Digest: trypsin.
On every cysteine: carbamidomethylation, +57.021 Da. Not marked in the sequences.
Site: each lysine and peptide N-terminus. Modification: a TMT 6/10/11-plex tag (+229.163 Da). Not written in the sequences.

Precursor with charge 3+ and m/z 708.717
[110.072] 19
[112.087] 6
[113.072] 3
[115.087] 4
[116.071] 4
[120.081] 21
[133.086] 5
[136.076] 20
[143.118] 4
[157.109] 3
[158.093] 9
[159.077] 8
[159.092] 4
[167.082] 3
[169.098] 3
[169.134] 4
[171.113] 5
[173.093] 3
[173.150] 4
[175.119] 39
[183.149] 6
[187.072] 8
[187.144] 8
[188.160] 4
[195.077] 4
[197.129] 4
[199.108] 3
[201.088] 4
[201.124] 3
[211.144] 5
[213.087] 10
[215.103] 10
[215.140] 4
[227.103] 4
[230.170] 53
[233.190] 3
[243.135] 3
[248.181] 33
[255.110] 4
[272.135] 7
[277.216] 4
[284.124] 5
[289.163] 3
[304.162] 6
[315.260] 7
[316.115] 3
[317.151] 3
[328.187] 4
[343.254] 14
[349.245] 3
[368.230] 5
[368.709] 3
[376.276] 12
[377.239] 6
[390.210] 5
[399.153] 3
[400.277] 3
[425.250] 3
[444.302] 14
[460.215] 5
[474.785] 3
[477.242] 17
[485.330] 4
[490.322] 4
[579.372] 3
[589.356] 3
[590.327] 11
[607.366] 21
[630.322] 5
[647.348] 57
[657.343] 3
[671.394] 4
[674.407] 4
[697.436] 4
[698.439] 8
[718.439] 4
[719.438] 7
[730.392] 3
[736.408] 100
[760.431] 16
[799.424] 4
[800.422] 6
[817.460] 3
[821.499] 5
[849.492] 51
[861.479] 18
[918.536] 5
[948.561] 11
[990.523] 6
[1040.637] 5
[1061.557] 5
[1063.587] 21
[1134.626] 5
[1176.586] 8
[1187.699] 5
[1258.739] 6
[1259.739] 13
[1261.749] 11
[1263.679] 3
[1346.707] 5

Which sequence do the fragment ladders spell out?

Precursor (3+) at m/z 708.717: neutral mass 2123.129 Da.

y-ion ladder, read starting at the C-terminus, from H2O plus a proton (19.018):
y1 175.119: +156.101 = R
y2 289.163: +114.044 = N
y3 390.210: +101.047 = T
y4 477.242: +87.032 = S
y5 590.327: +113.085 = L/I
y6 647.348: +57.021 = G
y7 760.431: +113.083 = L/I
y8 861.479: +101.048 = T
y9 990.523: +129.044 = E
y10 1061.557: +71.034 = A
y11 1176.586: +115.029 = D
What is left from the last y ion to MH+: 947.55 = residues left unassigned

b series read N-terminus first; origin at a proton (1.007):
b1 343.254: +342.247 = L/I with the terminal +229.16
b2 444.302: +101.048 = T
b3 607.366: +163.064 = Y
b4 736.408: +129.042 = E
b5 849.492: +113.084 = L/I
b6 948.561: +99.069 = V
b7 1063.587: +115.026 = D
b8 1134.626: +71.039 = A
b9 1263.679: +129.053 = E

The matching sequence is LTYEIVDAETIGLSTNR, which has a calculated mass of 2123.131 Da. The mass differences alone cannot distinguish L from I.

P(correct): 99%
Peak annotations: 112.087 [R-NH3 immonium], 136.076 [Y immonium], 143.118 [internal-IG-CO], 157.109 [y1-H2O], 158.093 [y1-NH3], 159.077 [internal-DA-CO], 171.113 [internal-IG], 173.093 [internal-AE-CO], 175.119 [y1], 187.072 [internal-DA], 187.144 [internal-TI-CO], 197.129 [internal-TI-H2O], 201.088 [internal-AE], 201.124 [internal-LS], 215.103 [internal-VD], 215.140 [internal-TI], 230.170 [tag ion], 243.135 [internal-EI], 272.135 [y2-NH3], 289.163 [y2], 315.260 [a1], 316.115 [internal-DAE], 328.187 [internal-IVD], 343.254 [b1], 390.210 [y3], 444.302 [b2], 460.215 [y4-NH3], 477.242 [y4], 579.372 [a3], 589.356 [b3-H2O], 590.327 [y5], 607.366 [b3], 630.322 [y6-NH3], 647.348 [y6], 736.408 [b4], 760.431 [y7], 821.499 [a5], 849.492 [b5], 861.479 [y8], 948.561 [b6], 990.523 [y9], 1061.557 [y10], 1063.587 [b7], 1134.626 [b8], 1176.586 [y11], 1263.679 [b9], 1346.707 [b10-H2O]